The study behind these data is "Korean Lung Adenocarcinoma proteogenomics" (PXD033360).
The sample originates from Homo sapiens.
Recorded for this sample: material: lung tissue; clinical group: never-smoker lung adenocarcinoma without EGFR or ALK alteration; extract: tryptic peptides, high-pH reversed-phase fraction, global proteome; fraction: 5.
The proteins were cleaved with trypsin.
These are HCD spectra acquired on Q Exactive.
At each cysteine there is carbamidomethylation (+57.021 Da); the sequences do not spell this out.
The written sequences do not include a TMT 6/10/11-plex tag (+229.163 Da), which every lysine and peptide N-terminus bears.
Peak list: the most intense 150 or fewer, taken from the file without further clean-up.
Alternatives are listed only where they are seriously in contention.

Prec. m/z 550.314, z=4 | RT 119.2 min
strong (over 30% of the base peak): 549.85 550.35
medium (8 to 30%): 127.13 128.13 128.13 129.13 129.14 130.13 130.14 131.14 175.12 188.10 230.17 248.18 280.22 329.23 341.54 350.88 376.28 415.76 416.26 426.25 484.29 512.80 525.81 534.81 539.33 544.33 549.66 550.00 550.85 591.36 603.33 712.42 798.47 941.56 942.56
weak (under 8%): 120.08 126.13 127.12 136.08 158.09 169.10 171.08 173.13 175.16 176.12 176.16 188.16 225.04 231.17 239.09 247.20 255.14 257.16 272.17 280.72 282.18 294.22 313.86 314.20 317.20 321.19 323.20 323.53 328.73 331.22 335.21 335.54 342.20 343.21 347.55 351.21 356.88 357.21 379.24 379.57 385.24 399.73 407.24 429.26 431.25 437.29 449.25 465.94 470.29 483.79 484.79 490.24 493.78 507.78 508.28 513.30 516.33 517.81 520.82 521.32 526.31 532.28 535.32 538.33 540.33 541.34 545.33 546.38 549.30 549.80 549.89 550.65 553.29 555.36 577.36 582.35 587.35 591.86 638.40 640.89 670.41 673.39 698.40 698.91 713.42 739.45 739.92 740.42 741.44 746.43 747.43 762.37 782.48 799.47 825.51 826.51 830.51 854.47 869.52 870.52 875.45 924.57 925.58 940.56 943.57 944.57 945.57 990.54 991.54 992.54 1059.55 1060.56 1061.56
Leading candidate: KQDHTIVDTVLM[+15.9949]APR
ID confidence: 99%
Monoisotopic mass: 2197.2295 Da
Intensity explained: 40%
Bond coverage: 12 of 14
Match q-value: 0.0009
Protein's organism: Homo sapiens
Explained peaks: 175.12: y1; 272.17: y2; 343.21: y3; 490.24: y4; 603.33: y5; 294.22: b1++; 830.51: b3; 415.76: b3++; 484.29: b4++; 323.20: b4+++; 534.81: b5++; 356.88: b5+++; 591.36: b6++; 640.89: b7++; 698.40: b8++; 465.94: b8+++; 798.47: b10++; 158.09: y1-NH3; 255.14: y2-NH3; 426.25: y4-CH4SO; 539.33: y5-CH4SO; 638.40: y6-CH4SO; 739.45: y7-CH4SO; 854.47: y8-CH4SO; 407.24: b3-NH3++; 525.81: b5-H2O++; 582.35: b6-H2O++; 739.92: b9-H2O++; 230.17: intact tag; 126.13: reporter ion; 127.12: reporter ion; 127.13: reporter ion; 128.13: reporter ion; 128.13: reporter ion; 129.13: reporter ion; 129.14: reporter ion; 130.13: reporter ion; 130.14: reporter ion; 131.14: reporter ion; 176.12: y1 iso1; 231.17: intact tag iso1; 323.53: b4+++ iso1; 357.21: b5+++ iso1; 416.26: b3++ iso1; 484.79: b4++ iso1; 526.31: b5-H2O++ iso1; 535.32: b5++ iso1; 540.33: y5-CH4SO iso1; 541.34: y5-CH4SO iso2; 591.86: b6++ iso1; 698.91: b8++ iso1; 740.42: b9-H2O++ iso1